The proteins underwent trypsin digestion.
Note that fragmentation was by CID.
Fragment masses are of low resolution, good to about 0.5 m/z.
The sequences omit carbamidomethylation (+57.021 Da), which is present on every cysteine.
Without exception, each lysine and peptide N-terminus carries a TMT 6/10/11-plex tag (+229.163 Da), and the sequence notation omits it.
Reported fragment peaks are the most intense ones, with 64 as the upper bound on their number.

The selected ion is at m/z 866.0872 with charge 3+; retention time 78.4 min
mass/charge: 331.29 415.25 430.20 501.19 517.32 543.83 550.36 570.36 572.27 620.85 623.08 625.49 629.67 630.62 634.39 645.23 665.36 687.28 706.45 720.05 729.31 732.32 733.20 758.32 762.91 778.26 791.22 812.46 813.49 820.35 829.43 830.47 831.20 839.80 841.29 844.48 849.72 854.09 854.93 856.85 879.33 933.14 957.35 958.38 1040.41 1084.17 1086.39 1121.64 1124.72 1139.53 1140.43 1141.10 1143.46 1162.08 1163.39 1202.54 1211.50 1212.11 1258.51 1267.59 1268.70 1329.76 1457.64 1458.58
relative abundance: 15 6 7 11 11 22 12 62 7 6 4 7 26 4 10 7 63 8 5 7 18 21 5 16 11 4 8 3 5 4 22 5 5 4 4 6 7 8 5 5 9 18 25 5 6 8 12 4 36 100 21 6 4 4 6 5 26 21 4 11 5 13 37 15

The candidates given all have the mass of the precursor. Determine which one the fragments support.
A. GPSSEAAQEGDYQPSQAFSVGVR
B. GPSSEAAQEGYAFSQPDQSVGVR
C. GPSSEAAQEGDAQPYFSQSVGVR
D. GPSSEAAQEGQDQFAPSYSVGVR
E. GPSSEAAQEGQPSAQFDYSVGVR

C
b and y ions matched: 11 for A, 11 for B, 20 for C, 10 for D and 11 for E.

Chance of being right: 0.99
Labelled peaks:
331.29,y3
430.20,y4
517.32,y5
543.83,b9^2
570.36,y10^2
620.85,b11-H2O^2
629.67,b11^2
634.39,y11^2
645.23,y6
665.36,b12^2
687.28,b5
729.31,b13^2
732.32,y7
733.20,y7+i
758.32,b6
820.35,y15^2
829.43,b7
830.47,b7+i
879.33,y8
933.14,b16^2
957.35,b8
958.38,b8+i
1040.41,b18^2
1084.17,b19^2
1086.39,b9
1124.72,b20-H2O^2
1139.53,y10
1140.43,y10+i
1143.46,b10
1162.08,b21^2
1202.54,b22-H2O^2
1211.50,b22^2
1258.51,b11
1267.59,y11
1268.70,y11+i
1457.64,b13
1458.58,b13+i